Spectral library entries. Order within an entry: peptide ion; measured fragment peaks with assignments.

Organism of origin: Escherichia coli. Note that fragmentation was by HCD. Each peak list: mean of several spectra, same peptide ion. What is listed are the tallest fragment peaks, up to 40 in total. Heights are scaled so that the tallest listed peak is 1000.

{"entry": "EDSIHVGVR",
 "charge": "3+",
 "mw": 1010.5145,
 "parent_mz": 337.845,
 "msms": [[567.336,235,"y5"],[448.213,47],[430.277,396,"y4"],[384.230,47,"y7²⁺"],[340.713,68,"y6²⁺"],[331.209,403,"y3"],[328.682,46],[293.142,47],[284.172,690,"y5²⁺"],[276.167,162],[272.172,280],[251.150,67,"internal IH"],[237.135,80,"internal HV"],[235.120,112],[233.165,67],[227.066,92,"b2-H2O"],[209.139,100,"internal HV-CO"],[209.104,45],[201.123,42,"internal SI"],[199.072,121],[181.061,309],[175.119,260,"y1"],[173.128,248,"internal SI-CO"],[166.061,113],[158.092,55,"y1-NH3"],[155.082,50],[147.113,64],[139.050,72],[136.076,70],[130.087,53],[129.103,141],[120.081,295],[115.087,61],[110.072,1000,"immonium H"],[102.055,119,"a1"],[88.040,131,"immonium D"],[86.097,889,"immonium L/I"],[84.081,119],[84.045,721,"immonium E-H2O"],[72.082,275,"immonium V"]]}
Assignment confidence: 99%

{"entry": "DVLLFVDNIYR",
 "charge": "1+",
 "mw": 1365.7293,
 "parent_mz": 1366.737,
 "msms": [[1349.710,158,"parent-NH3"],[1348.726,57,"parent-H2O"],[1324.723,29],[1251.708,277,"y10"],[1152.641,21,"y9"],[1039.555,21,"y8"],[1029.555,48,"b9"],[926.469,25,"y7"],[916.480,28,"b8"],[909.450,23,"y7-NH3"],[802.433,26,"b7"],[786.390,78],[779.402,25,"y6"],[687.407,48,"b6"],[680.336,42,"y5"],[667.343,35],[588.341,138,"b5"],[565.308,1000,"y4"],[548.282,79],[476.210,29,"internal FVDN"],[475.254,54,"internal LFVD"],[451.268,39,"y3"],[442.227,25,"internal VDNI"],[441.271,178,"b4"],[343.160,23,"internal DNI"],[338.181,62,"y2"],[329.143,29,"internal VDN"],[328.186,210,"b3"],[321.155,73],[246.090,23],[218.094,21],[215.102,60,"b2"],[213.158,28,"internal VL"],[185.163,27,"internal VL-CO"],[175.119,356,"y1"],[158.091,21],[151.861,258],[151.847,43],[112.086,28,"immonium R-NH3"],[97.366,60]]}
Assignment confidence: 99%

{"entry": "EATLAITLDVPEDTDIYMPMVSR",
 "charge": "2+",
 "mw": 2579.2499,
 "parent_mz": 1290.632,
 "msms": [[1213.558,365],[1212.567,133,"y10"],[997.491,444,"y8 isotope"],[996.496,411,"y8"],[883.412,158,"y7"],[876.429,162],[805.415,373],[786.389,132],[720.356,241,"y6"],[682.373,459,"b7-H2O"],[589.311,873,"y5"],[581.328,423,"b6-H2O"],[486.255,1000,"b5"],[468.244,735,"b5-H2O"],[415.220,176,"b4"],[409.220,323],[397.208,600,"b4-H2O"],[373.174,167],[372.167,149],[369.215,182],[357.214,149,"internal ATLA"],[355.160,157],[348.157,143],[302.136,341,"b3"],[300.157,131],[284.124,683,"b3-H2O"],[277.119,389],[272.124,171],[262.151,171,"y2"],[249.123,348],[228.135,142],[201.087,520,"b2"],[197.129,184,"internal VP"],[175.119,538,"y1"],[171.113,321],[136.076,138,"immonium Y"],[129.102,295],[120.081,555],[101.071,413],[97.451,383]]}
Assignment confidence: 99%

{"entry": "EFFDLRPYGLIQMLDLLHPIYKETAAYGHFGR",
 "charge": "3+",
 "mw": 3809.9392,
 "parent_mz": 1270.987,
 "msms": [[2202.178,105,"b18"],[2065.096,286,"b17"],[2037.103,44,"a17"],[1952.012,51,"b16"],[1838.940,164,"b15"],[1746.887,170,"y15"],[1609.825,1000,"y14"],[1592.808,42,"b13-H2O"],[1512.773,63,"y13"],[1502.294,64,"y26²⁺"],[1479.777,51,"b12"],[1399.686,134,"y12"],[1351.714,92,"b11"],[1264.988,149,"parent-H2O³⁺"],[1236.622,105,"y11"],[1206.652,52,"b20²⁺"],[1108.526,117,"y10"],[1101.586,226,"b18²⁺"],[1091.593,223],[1087.582,59],[1009.543,51],[987.033,138,"y17²⁺"],[979.481,93,"y9"],[976.511,65,"b16²⁺"],[930.486,44,"y16²⁺"],[919.968,104,"b15²⁺"],[878.435,44,"y8"],[873.945,177,"y15²⁺"],[864.940,96,"y15-H2O²⁺"],[852.484,37],[808.404,107,"b6"],[807.397,54,"y7"],[805.416,248,"y14²⁺"],[765.424,102],[740.390,73,"b12²⁺"],[736.359,42,"y6"],[573.293,53,"y5"],[488.220,41,"internal QMLD"],[341.185,43],[317.893,39]]}
Assignment confidence: 99%